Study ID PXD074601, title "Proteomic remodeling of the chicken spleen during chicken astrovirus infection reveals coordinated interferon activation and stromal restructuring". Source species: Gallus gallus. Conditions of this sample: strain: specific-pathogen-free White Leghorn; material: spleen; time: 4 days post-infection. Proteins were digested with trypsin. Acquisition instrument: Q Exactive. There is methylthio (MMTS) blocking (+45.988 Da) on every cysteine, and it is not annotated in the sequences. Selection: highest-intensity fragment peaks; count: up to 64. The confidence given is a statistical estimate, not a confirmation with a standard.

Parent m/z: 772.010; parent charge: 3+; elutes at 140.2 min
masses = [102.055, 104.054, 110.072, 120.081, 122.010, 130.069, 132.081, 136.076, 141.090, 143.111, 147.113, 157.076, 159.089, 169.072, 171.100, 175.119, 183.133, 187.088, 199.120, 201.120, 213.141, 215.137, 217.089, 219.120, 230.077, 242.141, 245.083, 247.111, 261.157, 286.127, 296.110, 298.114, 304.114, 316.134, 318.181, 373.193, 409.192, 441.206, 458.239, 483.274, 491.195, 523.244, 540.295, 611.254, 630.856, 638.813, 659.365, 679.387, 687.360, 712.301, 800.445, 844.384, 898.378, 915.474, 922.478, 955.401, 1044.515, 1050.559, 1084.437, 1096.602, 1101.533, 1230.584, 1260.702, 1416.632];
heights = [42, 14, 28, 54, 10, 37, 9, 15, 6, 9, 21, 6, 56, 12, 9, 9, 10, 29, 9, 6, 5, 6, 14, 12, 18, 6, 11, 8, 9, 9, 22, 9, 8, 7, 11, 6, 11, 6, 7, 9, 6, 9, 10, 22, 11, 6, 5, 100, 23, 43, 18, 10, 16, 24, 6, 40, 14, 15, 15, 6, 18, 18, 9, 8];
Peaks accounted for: immonium W 159.089 | immonium F 120.081 | y6 712.301 | immonium E 102.055 | y8 955.401 | immonium H 110.072 | b8 915.474 | b6 687.360 | y5 611.254 | y2 296.110 | y1 147.113 | b11 1230.584 | b7 800.445 | b10 1101.533 | y7 898.378 | y9 1084.437 | b9 1044.515 | y3 409.192 | GFI internal 318.181 | b5 540.295 | FI internal 261.157 | b4 483.274 | b13 1416.632 | TSD internal 304.114 | b8^2+ 458.239 | b4^2+ 242.141 | a6 659.365
Sequences that fit:
1. FVVHGFIDEGEEGWTSDLCK - 99%
PTMs: only the fixed ones | Elemental formula: C103H148N24O33S2 | Intensity explained: 54% | Bonds covered: 15 of 19 | Precursor neutral mass: 2313.008 Da